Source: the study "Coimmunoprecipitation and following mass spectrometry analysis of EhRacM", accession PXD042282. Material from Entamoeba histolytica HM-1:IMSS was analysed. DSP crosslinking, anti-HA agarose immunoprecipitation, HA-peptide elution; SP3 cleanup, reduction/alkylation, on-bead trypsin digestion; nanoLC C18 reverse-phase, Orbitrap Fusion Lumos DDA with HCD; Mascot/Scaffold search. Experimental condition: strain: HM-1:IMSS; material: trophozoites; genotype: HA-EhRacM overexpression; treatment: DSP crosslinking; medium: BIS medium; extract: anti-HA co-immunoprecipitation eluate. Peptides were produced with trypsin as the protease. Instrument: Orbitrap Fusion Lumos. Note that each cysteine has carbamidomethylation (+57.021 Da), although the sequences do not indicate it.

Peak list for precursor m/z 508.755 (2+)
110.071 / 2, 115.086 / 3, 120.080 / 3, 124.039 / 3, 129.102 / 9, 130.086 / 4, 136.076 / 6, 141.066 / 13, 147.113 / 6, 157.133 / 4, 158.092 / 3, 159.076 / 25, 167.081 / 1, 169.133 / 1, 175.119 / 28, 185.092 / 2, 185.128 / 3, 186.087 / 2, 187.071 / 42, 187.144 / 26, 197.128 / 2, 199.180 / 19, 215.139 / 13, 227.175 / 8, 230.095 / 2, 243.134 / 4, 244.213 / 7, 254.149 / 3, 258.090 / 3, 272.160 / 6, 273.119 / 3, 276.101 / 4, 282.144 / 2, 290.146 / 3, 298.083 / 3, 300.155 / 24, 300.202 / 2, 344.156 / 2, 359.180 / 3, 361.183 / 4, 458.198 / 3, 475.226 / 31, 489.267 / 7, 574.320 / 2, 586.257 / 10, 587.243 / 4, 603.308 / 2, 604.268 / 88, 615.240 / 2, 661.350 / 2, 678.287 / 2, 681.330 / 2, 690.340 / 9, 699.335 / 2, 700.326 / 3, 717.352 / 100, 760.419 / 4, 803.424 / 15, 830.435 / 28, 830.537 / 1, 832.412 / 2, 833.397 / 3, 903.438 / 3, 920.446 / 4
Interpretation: GEIIENADR (very strong)
Matched intensity: 73% | Bonds covered: 7 of 8 | Protein: Vesicle-fusing ATPase (EHI_004640, C4LYS4) | Protein positions: 156-164 | Protein's organism: Entamoeba histolytica | Order not shown by the fragments: G1-E2
Explained peaks:
110.071 / 2 = unknown, 115.086 / 3 = unknown, 120.080 / 3 = unknown, 124.039 / 3 = unknown, 129.102 / 9 = unknown, 130.086 / 4 = unknown, 136.076 / 6 = unknown, 141.066 / 13 = unknown, 147.113 / 6 = unknown, 157.133 / 4 = unknown, 158.092 / 3 = y(1)-NH3, 159.076 / 25 = a(2), 167.081 / 1 = unknown, 169.133 / 1 = unknown, 175.119 / 28 = y(1), 185.092 / 2 = unknown, 185.128 / 3 = unknown, 186.087 / 2 = internal NA, 187.071 / 42 = b(2), 187.144 / 26 = unknown, 197.128 / 2 = unknown, 199.180 / 19 = internal II-CO, 215.139 / 13 = internal EI-CO, 227.175 / 8 = internal II, 230.095 / 2 = unknown, 243.134 / 4 = internal EI, 244.213 / 7 = unknown, 254.149 / 3 = unknown, 258.090 / 3 = unknown, 272.160 / 6 = a(3), 273.119 / 3 = y(2)-NH3, 276.101 / 4 = unknown, 282.144 / 2 = b(3)-H2O, 290.146 / 3 = y(2), 298.083 / 3 = unknown, 300.155 / 24 = b(3), 300.202 / 2 = unknown, 344.156 / 2 = y(3)-NH3, 359.180 / 3 = y(6) 2+, 361.183 / 4 = y(3), 458.198 / 3 = y(4)-NH3, 475.226 / 31 = y(4), 489.267 / 7 = unknown, 574.320 / 2 = unknown, 586.257 / 10 = y(5)-H2O, 587.243 / 4 = y(5)-NH3, 603.308 / 2 = unknown, 604.268 / 88 = y(5), 615.240 / 2 = unknown, 661.350 / 2 = unknown, 678.287 / 2 = unknown, 681.330 / 2 = unknown, 690.340 / 9 = unknown, 699.335 / 2 = y(6)-H2O, 700.326 / 3 = y(6)-NH3, 717.352 / 100 = y(6), 760.419 / 4 = unknown, 803.424 / 15 = unknown, 830.435 / 28 = y(7), 830.537 / 1 = unknown, 832.412 / 2 = unknown, 833.397 / 3 = unknown, 903.438 / 3 = unknown, 920.446 / 4 = unknown